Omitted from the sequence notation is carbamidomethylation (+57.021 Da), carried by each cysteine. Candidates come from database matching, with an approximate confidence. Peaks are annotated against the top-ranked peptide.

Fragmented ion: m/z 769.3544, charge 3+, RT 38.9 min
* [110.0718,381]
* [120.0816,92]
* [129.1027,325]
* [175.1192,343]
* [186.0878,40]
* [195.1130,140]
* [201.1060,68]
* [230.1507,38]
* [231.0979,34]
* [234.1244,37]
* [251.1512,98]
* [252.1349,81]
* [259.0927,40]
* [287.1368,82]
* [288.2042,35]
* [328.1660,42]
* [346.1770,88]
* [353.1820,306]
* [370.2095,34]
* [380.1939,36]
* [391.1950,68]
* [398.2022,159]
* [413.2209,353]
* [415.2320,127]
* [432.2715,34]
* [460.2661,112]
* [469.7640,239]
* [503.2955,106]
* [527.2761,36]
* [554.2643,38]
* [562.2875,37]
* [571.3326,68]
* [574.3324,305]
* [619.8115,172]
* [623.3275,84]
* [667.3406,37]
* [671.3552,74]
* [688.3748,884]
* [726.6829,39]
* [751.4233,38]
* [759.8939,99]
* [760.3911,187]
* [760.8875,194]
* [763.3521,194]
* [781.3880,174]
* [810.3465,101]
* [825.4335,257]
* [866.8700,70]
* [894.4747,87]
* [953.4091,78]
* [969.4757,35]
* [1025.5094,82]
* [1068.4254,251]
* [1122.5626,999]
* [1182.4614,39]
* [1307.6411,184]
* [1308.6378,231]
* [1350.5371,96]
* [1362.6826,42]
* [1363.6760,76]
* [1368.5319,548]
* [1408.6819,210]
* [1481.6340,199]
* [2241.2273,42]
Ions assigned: 688.3748: y(6); 1368.5319: b(12); 110.0718: Imm-H; 413.2209: y(7)^2; 175.1192: y(1); 574.3324: y(5); 825.4335: y(7); 1068.4254: b(8); 469.7640: y(8)^2; 1481.6340: b(13); 763.3521: p-H2O^3; 619.8115: y(12)^2; 503.2955: y(4); 251.1512: int. LH; 1350.5371: b(12)-H2O; 120.0816: Imm-F; 287.1368: int. NAT; 953.4091: b(7); 671.3552: y(6)-NH3; 866.8700: b(15)^2; 259.0927: b(2); 186.0878: int. NA; 1182.4614: b(10); 527.2761: y(9)^2; 288.2042: y(2); 231.0979: a(2)
Sequence: EEFFREDDGGADLHNATNLR
Match confidence: high
Chemical formula: C97H144N30O36; Monoisotopic mass: 2305.0360 Da; Explained intensity: 51%; Cleavages seen: 12 of 19; From protein: Uncharacterized protein KIAA0930 (KIAA0930, Q6ICG6); Residues: 329-348; Taxon: Homo sapiens; Observed mass: 2305.041 Da; Order taken from the database: F3-D7, T17-N18

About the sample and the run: Organism(s): Homo sapiens. The method of fragmentation was HCD.